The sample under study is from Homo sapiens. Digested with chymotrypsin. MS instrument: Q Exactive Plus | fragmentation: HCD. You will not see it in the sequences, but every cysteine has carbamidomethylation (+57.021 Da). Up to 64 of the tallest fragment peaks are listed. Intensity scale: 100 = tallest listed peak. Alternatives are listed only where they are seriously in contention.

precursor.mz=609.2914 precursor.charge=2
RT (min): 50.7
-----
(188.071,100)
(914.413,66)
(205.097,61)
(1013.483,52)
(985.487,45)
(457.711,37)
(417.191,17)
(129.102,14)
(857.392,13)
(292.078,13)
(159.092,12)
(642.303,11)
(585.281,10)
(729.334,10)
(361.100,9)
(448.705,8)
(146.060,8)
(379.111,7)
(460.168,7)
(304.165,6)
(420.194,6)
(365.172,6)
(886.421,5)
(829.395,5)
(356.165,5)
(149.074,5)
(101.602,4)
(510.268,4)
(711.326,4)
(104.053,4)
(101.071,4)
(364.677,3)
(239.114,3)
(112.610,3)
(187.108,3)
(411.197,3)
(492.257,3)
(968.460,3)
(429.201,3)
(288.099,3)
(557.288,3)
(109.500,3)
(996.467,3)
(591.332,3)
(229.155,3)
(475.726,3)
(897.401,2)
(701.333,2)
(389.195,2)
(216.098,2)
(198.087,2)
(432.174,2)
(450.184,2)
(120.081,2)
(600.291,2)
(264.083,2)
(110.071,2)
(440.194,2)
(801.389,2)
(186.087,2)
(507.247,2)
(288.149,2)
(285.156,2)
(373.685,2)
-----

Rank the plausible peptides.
{"RMEPAGSQGVW": 0.99}

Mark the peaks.
101.07: imm Q
104.05: imm M
159.09: imm W
186.09: internal QG
198.09: internal SQ-H2O
205.10: y1
216.10: internal SQ
285.16: internal QGV
288.15: b2
304.17: y2
356.17: b7-H2O++
365.17: b7++
389.20: a3
417.19: b3
420.19: b8-H2O++
429.20: b8++
448.71: b9-H2O++
457.71: b9++
507.25: b10++
557.29: a5
585.28: b5
600.29: precursor-H2O++
642.30: b6
711.33: b7-H2O
729.33: b7
801.39: y8
829.40: a8
857.39: b8
886.42: a9
914.41: b9
985.49: a10
1013.48: b10

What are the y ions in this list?
y1, y2 and y8.

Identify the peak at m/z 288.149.
The ion at m/z 288.149 is b2, corresponding to the first 2 residues (RM), charge 1+.

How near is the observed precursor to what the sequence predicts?
The computed m/z is 609.2902; the error is therefore +1.9 ppm.

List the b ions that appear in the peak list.
b2, b3, b5, b6, b7, b8, b9 and b10.